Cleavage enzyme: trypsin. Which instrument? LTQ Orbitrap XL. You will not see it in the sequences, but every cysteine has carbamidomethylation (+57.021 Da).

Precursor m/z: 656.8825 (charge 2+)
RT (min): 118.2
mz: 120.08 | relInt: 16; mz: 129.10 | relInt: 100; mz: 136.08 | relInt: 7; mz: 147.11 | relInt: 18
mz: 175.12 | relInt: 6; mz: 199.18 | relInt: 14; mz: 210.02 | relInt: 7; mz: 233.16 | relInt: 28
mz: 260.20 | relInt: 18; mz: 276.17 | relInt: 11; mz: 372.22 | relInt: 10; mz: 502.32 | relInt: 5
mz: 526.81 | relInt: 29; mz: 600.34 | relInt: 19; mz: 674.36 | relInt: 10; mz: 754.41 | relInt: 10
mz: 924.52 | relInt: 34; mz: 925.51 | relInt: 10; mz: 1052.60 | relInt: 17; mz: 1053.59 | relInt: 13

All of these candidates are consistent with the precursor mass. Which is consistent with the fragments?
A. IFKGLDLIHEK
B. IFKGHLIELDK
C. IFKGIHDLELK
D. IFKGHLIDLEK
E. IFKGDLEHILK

Answer: C

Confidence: confident, 99%
Fragment assignments:
immonium F	120.08
y(1)-H2O	129.10
y(1)	147.11
a(2)	233.16
y(2)	260.20
internal FK	276.17
b(3)-NH3	372.22
y(4)	502.32
y(9)++	526.81
y(10)++	600.34
y(6)	754.41
b(8)	924.52
y(9)	1052.60
b(9)	1053.59